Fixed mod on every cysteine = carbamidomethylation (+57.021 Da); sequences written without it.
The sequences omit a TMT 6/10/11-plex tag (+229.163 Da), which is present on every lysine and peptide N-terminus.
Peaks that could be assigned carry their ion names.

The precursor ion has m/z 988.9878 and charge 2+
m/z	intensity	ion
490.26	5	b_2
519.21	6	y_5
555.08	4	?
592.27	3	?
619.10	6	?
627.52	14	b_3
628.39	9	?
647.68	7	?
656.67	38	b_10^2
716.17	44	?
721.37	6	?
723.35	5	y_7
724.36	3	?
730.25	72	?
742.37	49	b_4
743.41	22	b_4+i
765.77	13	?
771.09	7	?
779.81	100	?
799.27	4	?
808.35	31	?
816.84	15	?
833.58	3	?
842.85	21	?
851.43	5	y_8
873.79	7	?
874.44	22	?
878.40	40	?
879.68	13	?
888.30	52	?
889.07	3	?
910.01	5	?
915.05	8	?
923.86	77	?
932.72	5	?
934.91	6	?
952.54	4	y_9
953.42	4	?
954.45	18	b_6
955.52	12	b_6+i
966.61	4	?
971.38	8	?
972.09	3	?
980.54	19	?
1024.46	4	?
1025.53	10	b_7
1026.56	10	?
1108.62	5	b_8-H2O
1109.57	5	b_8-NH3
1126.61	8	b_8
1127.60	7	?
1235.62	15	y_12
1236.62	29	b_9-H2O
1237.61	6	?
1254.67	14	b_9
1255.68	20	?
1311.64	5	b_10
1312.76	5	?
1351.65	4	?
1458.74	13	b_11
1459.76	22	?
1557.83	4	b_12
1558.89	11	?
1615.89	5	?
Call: FLHDPDATQGFVGCAL
Chance of being right: 99%
Chemical formula: C86[13C]4H134N21[15N]O26S
Share of listed intensity explained: 29%
Bond coverage: 10 of 15
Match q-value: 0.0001
Species: Rattus norvegicus
Termini: one end was not made by the enzyme
Stretches of unproven order: F1-L2, P5-D6, G13-L16

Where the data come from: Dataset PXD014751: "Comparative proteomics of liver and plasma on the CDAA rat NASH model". Sample organism: Rattus norvegicus. Sample conditions: strain: Han Wistar (RjHan:WI); time: 12 weeks on diet; diet: CDAA and CSAA animals mixed in one TMT plex. The proteins were cleaved with trypsin. Fragment spectra were generated by CID and measured on Orbitrap Fusion Lumos. Fragment masses are of low resolution, good to about 0.5 m/z.